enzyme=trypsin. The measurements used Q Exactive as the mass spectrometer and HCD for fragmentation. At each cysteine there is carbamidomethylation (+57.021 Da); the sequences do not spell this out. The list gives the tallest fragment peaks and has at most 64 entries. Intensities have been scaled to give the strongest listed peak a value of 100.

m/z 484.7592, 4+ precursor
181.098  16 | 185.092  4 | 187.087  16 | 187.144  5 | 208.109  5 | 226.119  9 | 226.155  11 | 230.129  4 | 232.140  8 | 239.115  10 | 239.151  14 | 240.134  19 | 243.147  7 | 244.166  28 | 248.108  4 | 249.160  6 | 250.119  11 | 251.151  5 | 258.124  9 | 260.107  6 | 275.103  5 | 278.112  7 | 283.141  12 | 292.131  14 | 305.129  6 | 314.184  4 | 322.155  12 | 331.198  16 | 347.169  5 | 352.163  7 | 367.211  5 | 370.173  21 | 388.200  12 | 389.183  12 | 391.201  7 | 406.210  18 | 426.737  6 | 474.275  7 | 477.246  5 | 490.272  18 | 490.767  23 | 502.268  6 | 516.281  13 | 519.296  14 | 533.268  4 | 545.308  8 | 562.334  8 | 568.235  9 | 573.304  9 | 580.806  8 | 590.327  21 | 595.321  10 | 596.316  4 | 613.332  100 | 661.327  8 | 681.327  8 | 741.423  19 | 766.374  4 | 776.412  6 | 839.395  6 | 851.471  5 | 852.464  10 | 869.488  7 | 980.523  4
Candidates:
1) KNYLAWYQQKPGQSPK [99%]
Chemical formula: C90H134N24O24
Theoretical neutral mass: 1935.0003 Da
Error: +3.8 ppm
Share of listed intensity explained: 69%
Cleavages seen: 12 of 15
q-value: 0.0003
Observed mass: 1935.008 Da
Order taken from the database: K1-N2, Y7-Q8, P15-K16
Identified fragments: internal SP at 185.092, b2-NH3 at 226.119, y2-H2O at 226.155, y4++ at 230.129, b2 at 243.147, y2 at 244.166, internal NY-CO at 250.119, internal AW at 258.124, internal NY at 278.112, internal PGQ at 283.141, internal YQ at 292.131, y3 at 331.198, internal PGQS at 370.173, b3-H2O at 388.200, b3-NH3 at 389.183, internal NYL at 391.201, b3 at 406.210, y8-NH3++ at 426.737, y9-H2O++ at 490.272, y9-NH3++ at 490.767, b4-NH3 at 502.268, y5 at 516.281, b4 at 519.296, a5 at 562.334, b5-NH3 at 573.304, y10++ at 580.806, b5 at 590.327, y6-H2O at 595.321, y6 at 613.332, y7 at 741.423, b6 at 776.412, y8-H2O at 851.471, y8-NH3 at 852.464, y8 at 869.488, y9-NH3 at 980.523